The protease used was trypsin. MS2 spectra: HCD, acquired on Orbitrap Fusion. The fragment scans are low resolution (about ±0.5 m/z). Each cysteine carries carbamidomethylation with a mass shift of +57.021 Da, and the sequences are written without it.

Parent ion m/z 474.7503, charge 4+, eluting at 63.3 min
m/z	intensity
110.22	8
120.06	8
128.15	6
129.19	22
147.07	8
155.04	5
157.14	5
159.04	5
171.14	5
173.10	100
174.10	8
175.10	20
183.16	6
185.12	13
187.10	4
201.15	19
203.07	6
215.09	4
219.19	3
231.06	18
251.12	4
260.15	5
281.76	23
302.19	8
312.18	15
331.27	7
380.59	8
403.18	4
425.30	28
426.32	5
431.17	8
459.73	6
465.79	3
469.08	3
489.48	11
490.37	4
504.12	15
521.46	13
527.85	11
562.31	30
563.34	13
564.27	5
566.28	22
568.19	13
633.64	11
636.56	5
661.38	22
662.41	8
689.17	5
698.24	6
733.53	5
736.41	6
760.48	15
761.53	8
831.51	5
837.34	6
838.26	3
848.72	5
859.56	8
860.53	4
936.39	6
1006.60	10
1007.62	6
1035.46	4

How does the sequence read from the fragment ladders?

The precursor m/z of 474.7503 at charge 4+ translates to a neutral mass of 1894.972 Da.

In the y series, reading runs from the C-terminus and begins at water plus a proton (19.018):
y1 175.10: +156.08 = R
y2 312.18: +137.08 = H
y3 425.30: +113.12 = L/I
y4 562.31: +137.01 = H
y5 661.38: +99.07 = V
y6 760.48: +99.10 = V
y7 859.56: +99.08 = V
y8 1006.60: +147.04 = F
Difference between MH+ and the last y ion: 889.38 = an unassigned stretch

b ions: N-terminus first, starting mass one proton (1.007):
b2 201.15: +200.14 = a gap, perhaps A + E, or L/I + S, or T + V
b4 431.17: +230.02 = a gap, perhaps D + D, or E + T, or M + V

Between the cleavages of b 431.17 and y 1006.60, by the precursor mass: 459.22 = an unassigned stretch

Combined: <200.14><230.02><459.22>FVVVHLHR. These steps give only the mass of each gap. L stands for leucine or isoleucine, which have the same mass.

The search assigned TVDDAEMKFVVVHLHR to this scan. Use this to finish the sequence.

200.14: TV, 200.116 by calculation
230.02: DD, 230.054 by calculation
459.22: AEMK, 459.215 by calculation
The whole peptide comes to 1894.972 Da, against 1894.972 measured.

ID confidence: secure
Annotated peaks: 175.10 y_1 | 312.18 y_2 | 425.30 y_3 | 562.31 y_4 | 281.76 y_4 2+ | 661.38 y_5 | 760.48 y_6 | 859.56 y_7 | 1006.60 y_8 | 504.12 y_8 2+ | 568.19 y_9 2+ | 633.64 y_10 2+ | 733.53 y_12 2+ | 489.48 y_12 3+ | 527.85 y_13 3+ | 566.28 y_14 3+ | 201.15 b_2 | 431.17 b_4 | 736.41 b_13 2+ | 183.16 b_2-H2O | 173.10 a_2 | 403.18 a_4 | 110.22 immonium H | 120.06 immonium F | 426.32 y_3 isotope | 563.34 y_4 isotope | 662.41 y_5 isotope | 761.53 y_6 isotope | 860.53 y_7 isotope | 1007.62 y_8 isotope